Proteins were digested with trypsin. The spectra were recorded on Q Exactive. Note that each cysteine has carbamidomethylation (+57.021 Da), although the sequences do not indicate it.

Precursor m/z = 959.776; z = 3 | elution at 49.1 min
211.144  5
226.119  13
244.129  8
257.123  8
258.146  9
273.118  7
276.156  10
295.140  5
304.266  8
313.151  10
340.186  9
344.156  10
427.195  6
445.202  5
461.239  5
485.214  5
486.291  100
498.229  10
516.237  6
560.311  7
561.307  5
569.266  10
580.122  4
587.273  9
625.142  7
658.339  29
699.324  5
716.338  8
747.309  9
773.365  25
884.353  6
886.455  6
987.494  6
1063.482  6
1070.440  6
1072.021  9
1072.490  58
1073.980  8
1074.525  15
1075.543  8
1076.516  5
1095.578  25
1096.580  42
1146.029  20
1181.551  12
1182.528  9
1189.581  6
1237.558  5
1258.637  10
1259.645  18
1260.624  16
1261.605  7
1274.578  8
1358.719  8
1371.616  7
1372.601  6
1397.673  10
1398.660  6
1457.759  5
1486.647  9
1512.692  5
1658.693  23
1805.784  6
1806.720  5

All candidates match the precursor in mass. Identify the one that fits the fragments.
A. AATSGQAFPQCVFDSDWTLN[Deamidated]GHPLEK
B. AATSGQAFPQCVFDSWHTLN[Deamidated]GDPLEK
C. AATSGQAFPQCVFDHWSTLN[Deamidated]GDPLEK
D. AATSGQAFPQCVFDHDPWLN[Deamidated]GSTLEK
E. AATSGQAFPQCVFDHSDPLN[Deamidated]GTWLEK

AATSGQAFPQCVFDHWSTLN[Deamidated]GDPLEK, listed as C.

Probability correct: 0.99
Fragment annotation:
* 486.291 = y4
* 1072.490 = y18^2
* 658.339 = y6
* 773.365 = y7
* 1146.029 = y19^2
* 1260.624 = y11
* 1074.525 = y10
* 226.119 = b3-H2O
* 1181.551 = y20^2
* 313.151 = b4-H2O
* 498.229 = b6-H2O
* 569.266 = b7-H2O
* 1397.673 = y12
* 344.156 = internal SGQA
* 276.156 = y2
* 258.146 = y2-H2O
* 340.186 = internal PLE
* 587.273 = b7
* 747.309 = internal PQCVFD
* 716.338 = b8-H2O
* 244.129 = b3
* 257.123 = internal GQA
* 273.118 = internal SGQ
* 516.237 = b6
* 886.455 = y8
* 1063.482 = y18-H2O^2
* 987.494 = y9
* 211.144 = internal PL
* 485.214 = internal PQCV
* 1512.692 = y13